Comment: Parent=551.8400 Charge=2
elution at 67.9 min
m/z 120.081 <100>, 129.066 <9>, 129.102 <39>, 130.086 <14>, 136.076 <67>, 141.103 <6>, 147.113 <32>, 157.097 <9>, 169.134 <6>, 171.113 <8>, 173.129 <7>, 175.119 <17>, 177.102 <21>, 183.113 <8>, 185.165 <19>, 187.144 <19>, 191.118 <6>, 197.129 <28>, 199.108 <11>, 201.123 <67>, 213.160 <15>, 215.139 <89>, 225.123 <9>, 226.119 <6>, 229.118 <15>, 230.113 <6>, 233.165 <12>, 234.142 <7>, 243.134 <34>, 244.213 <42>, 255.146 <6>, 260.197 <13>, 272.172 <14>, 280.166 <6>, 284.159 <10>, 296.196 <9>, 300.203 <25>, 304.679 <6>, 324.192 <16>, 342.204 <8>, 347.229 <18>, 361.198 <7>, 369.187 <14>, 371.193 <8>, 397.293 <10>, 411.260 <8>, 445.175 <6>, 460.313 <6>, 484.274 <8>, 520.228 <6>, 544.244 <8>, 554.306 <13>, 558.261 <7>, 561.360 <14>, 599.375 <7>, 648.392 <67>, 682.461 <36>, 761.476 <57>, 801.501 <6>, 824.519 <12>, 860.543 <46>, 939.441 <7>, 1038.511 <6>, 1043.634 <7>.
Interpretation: EIVLSTLSLK
Match probability: 99%
Other candidates: none
Bond coverage: 8 of 9
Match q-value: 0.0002
Species: Entamoeba histolytica
Order taken from the database: E1-I2
Fragment ions:
129.10: y1-H2O
130.09: y1-NH3
147.11: y1
215.14: a2
225.12: b2-H2O
243.13: b2
260.20: y2
324.19: b3-H2O
342.20: b3
347.23: y3
460.31: y4
561.36: y5
648.39: y6
761.48: y7
860.54: y8

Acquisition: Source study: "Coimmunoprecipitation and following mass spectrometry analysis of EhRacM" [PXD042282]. The sample derives from Entamoeba histolytica HM-1:IMSS. The sample: strain: HM-1:IMSS; material: trophozoites; genotype: HA-EhRacM overexpression; treatment: DSP crosslinking; medium: BIS medium; extract: anti-HA co-immunoprecipitation eluate. Proteolysis: trypsin. Acquired on Orbitrap Fusion Lumos.